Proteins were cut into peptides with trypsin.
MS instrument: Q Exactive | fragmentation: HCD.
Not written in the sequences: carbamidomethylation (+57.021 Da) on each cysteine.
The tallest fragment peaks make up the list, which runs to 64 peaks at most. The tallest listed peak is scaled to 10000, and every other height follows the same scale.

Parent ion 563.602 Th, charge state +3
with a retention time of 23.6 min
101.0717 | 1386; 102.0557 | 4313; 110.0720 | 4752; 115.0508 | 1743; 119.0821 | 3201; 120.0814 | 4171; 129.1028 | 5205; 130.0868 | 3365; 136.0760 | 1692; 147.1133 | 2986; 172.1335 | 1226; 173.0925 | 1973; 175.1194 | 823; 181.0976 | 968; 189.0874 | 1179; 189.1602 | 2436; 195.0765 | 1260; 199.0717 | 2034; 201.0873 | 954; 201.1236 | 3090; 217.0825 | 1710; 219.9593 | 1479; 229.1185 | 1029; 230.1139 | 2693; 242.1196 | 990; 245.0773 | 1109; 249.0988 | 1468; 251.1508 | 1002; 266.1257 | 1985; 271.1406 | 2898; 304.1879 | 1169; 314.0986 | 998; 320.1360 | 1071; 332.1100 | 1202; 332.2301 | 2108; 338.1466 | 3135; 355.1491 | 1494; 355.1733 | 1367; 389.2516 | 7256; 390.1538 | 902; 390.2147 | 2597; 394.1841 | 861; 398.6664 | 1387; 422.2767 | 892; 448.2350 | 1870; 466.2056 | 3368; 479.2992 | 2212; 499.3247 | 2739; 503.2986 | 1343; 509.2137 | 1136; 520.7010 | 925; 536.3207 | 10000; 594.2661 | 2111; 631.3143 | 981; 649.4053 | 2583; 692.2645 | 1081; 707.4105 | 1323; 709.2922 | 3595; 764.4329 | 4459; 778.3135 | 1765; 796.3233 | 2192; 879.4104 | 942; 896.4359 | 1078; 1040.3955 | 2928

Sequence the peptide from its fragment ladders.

From precursor m/z 563.602 and charge 3+, the neutral mass comes to 1687.784 Da.

Starting from water plus a proton (19.018), the y series reads from the C-terminus:
y1 147.1133: +128.0955 = K
y? 389.2516: +242.1383 = a mass that would fit E + L/I, or K + N
y? 536.3207: +147.0691 = F
y? 649.4053: +113.0846 = L/I
y? 764.4329: +115.0276 = D
From the end of the y ladder to the whole peptide (MH+): 924.36 = a gap, not read here

Stepping through the b ions from the N-terminus, beginning from a proton (1.007):
b2 201.0873: +200.0800 = a mass that would fit A + E
b3 338.1466: +137.0593 = H
b4 466.2056: +128.0590 = Q
b5 594.2661: +128.0605 = Q
b6 709.2922: +115.0261 = D
b7 796.3233: +87.0311 = S
b9 1040.3955: +244.0722 = a mass that would fit D + E, or M(+15.99) + P

b 796.3233 plus y 764.4329 differs from the neutral mass plus two protons by 129.04 = E

What the steps support is (200.0800 Da)HQQDSEDLF(242.1383 Da)K; they leave the rest open. Any L could be I.

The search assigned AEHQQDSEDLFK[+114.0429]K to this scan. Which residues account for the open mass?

AE accounts for the 200.0800 gap (calc. 200.080).
K[+114.0429] accounts for the 242.1383 gap (calc. 242.138).
Its calculated mass is 1687.780 Da, and the precursor gives 1687.784.

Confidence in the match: 0.99
Assignments:
y3 536.3207
y2 389.2516
y1-H2O 129.1028
imm. H 110.0720
y5 764.4329
imm. E 102.0557
imm. F 120.0814
b6 709.2922
b4 466.2056
y1-NH3 130.0868
b3 338.1466
int. DL-CO 201.1236
y1 147.1133
b9 1040.3955
int. FK[+114.0429] 390.2147
y4 649.4053
b7 796.3233
b5 594.2661
int. SE-H2O 199.0717
int. HQ 266.1257
a2 173.0925
b7-H2O 778.3135
int. SE 217.0825
b6^2+ 355.1491
b7^2+ 398.6664
imm. Q 101.0717
int. LFK[+114.0429] 503.2986
int. DSE 332.1100
int. SE-CO 189.0874
int. HQQD 509.2137
int. ED 245.0773
b6-NH3 692.2645
b3-H2O 320.1360
int. DL 229.1185
int. DSE-H2O 314.0986
b2 201.0873
b9^2+ 520.7010
b7-NH3^2+ 390.1538
int. HQQ 394.1841